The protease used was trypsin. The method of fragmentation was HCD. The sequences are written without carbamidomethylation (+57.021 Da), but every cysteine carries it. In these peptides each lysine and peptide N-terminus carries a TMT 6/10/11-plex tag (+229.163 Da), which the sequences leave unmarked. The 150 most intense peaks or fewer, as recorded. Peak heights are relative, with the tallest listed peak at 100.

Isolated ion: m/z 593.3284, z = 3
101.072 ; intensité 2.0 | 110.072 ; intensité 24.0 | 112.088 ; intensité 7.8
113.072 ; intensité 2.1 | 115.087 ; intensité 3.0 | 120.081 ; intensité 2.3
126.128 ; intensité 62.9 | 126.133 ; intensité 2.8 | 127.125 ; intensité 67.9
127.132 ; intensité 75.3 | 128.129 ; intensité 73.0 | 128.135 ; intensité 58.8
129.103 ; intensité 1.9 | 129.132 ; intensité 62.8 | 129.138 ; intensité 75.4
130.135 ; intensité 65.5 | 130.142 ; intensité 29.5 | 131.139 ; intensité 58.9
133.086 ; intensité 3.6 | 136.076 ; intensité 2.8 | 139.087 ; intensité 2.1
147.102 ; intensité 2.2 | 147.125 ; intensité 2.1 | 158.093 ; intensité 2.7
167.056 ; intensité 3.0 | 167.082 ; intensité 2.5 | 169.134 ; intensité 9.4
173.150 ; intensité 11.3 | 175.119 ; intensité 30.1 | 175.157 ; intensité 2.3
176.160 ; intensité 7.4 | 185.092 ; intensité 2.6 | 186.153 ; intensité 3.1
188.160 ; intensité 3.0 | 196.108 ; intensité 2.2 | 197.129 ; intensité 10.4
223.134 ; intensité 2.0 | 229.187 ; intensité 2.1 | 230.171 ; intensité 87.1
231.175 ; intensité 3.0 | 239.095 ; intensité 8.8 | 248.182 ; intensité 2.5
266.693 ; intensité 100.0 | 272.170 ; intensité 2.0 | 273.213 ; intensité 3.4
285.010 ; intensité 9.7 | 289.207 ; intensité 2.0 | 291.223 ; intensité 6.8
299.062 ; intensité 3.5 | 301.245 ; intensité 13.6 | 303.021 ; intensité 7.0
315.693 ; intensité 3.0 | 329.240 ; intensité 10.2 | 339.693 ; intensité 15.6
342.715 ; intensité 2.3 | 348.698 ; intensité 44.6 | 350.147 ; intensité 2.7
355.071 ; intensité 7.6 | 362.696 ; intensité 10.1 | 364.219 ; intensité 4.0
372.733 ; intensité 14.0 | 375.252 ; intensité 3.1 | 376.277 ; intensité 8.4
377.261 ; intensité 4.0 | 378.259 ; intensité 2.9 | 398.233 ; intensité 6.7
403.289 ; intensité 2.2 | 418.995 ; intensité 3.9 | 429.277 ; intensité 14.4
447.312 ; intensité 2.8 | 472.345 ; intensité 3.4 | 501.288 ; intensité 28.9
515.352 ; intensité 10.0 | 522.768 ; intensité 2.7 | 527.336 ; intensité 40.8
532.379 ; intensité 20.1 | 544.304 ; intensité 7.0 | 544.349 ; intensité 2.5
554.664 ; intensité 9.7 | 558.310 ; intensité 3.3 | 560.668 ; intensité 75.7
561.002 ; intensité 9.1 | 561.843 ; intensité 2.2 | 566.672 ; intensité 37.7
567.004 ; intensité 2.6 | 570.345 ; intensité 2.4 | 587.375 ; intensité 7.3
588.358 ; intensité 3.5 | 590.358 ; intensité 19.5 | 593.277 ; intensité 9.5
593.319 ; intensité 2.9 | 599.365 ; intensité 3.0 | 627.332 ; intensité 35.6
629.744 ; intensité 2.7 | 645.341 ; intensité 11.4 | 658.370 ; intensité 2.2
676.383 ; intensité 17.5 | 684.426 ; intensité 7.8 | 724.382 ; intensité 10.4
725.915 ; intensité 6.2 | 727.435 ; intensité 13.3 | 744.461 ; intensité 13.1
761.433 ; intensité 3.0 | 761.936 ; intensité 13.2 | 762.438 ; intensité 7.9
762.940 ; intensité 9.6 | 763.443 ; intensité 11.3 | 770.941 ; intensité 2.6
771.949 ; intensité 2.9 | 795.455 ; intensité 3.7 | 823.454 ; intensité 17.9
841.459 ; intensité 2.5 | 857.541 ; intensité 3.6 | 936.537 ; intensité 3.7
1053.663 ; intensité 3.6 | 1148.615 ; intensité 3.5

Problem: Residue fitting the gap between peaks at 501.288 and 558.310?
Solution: The two peaks differ by 57.022; this matches glycine (G), residue mass 57.021.

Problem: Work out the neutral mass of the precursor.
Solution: A neutral mass of 1776.963 Da follows from (m/z − 1.00728) × 3.

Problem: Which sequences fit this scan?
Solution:
1. VGDGS(+79.97)PVLPDKR, 0.99

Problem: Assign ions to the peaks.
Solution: imm(R-17) 112.09, reporter 126.13, reporter 126.13, reporter 127.13, reporter 127.13, reporter 128.13, reporter 128.14, reporter 129.13, reporter 129.14, reporter 130.14, reporter 130.14, reporter 131.14, y(1)-17 158.09, int. PV-28 169.13, y(1) 175.12, int. PV 197.13, whole tag 230.17, whole tag+i 231.18, y(2)^2 266.69, a(1) 301.25, y(3)-17^2 315.69, b(1) 329.24, y(4)-17^2 364.22, y(4)^2 372.73, y(5)^2 429.28, b(3) 501.29, y(2)-17 515.35, y(7)^2 527.34, y(2) 532.38, b(4) 558.31, precursor-98^3 560.67, precursor-98^3+i 561.00, y(8)-98^2 561.84, int. PDK 570.35, y(9)-98^2 590.36, b(5)-98 627.33, y(11)-98^2 676.38, b(6)-98 724.38, y(4)-17 727.44, y(4) 744.46, b(7)-98 823.45, y(5) 857.54, b(8)-98 936.54, y(7) 1053.66, b(10)-98 1148.62

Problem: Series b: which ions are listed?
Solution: b1, b3 and b4.

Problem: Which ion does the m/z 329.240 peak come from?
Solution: What appears at m/z 329.240 is b(1), namely the first residue (V), charge 1+.